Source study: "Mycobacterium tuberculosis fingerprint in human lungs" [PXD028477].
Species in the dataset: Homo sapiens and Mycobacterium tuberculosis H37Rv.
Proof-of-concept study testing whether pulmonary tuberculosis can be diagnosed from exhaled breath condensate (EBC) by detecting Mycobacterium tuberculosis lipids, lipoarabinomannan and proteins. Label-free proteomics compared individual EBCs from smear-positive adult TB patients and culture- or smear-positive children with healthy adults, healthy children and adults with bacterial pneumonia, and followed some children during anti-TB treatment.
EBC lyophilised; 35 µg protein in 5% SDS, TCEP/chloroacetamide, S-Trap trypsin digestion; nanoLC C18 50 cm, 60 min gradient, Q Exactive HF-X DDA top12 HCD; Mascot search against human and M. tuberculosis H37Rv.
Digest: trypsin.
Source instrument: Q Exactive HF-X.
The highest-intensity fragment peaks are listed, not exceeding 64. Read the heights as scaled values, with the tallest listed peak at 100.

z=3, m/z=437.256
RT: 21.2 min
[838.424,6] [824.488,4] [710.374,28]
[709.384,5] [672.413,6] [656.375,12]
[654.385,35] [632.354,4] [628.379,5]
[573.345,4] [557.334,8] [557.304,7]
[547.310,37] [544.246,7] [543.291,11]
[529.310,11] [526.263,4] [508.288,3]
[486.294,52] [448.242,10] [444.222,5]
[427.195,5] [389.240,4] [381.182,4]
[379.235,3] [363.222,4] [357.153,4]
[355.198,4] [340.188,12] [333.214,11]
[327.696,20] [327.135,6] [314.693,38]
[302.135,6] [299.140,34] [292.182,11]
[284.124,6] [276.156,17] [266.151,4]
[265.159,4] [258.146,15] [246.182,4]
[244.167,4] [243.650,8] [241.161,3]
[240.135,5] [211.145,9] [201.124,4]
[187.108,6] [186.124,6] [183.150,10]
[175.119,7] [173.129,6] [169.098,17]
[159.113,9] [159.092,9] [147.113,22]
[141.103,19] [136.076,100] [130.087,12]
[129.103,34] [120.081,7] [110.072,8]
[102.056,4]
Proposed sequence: VSNK(cam)GLPAPIEK (75%)
Measured neutral mass: 1308.746 Da
Ions assigned:
[838.424,6][unassigned] [824.488,4][y8] [710.374,28][unassigned]
[709.384,5][unassigned] [672.413,6][unassigned] [656.375,12][b6]
[654.385,35][y6] [632.354,4][unassigned] [628.379,5][a6]
[573.345,4][unassigned] [557.334,8][y5] [557.304,7][unassigned]
[547.310,37][unassigned] [544.246,7][unassigned] [543.291,11][b5]
[529.310,11][unassigned] [526.263,4][b5-NH3] [508.288,3][unassigned]
[486.294,52][y4] [448.242,10][unassigned] [444.222,5][SNK(cam)G internal]
[427.195,5][unassigned] [389.240,4][y3] [381.182,4][unassigned]
[379.235,3][LPAP internal] [363.222,4][unassigned] [357.153,4][unassigned]
[355.198,4][unassigned] [340.188,12][PIE internal] [333.214,11][unassigned]
[327.696,20][y6 2+] [327.135,6][unassigned] [314.693,38][unassigned]
[302.135,6][unassigned] [299.140,34][unassigned] [292.182,11][unassigned]
[284.124,6][b3-NH3] [276.156,17][y2] [266.151,4][PAP internal]
[265.159,4][unassigned] [258.146,15][y2-H2O] [246.182,4][unassigned]
[244.167,4][unassigned] [243.650,8][y4 2+] [241.161,3][unassigned]
[240.135,5][unassigned] [211.145,9][unassigned] [201.124,4][unassigned]
[187.108,6][b2] [186.124,6][unassigned] [183.150,10][unassigned]
[175.119,7][unassigned] [173.129,6][unassigned] [169.098,17][b2-H2O]
[159.113,9][a2] [159.092,9][unassigned] [147.113,22][y1]
[141.103,19][unassigned] [136.076,100][unassigned] [130.087,12][y1-NH3]
[129.103,34][y1-H2O] [120.081,7][unassigned] [110.072,8][unassigned]
[102.056,4][E immonium]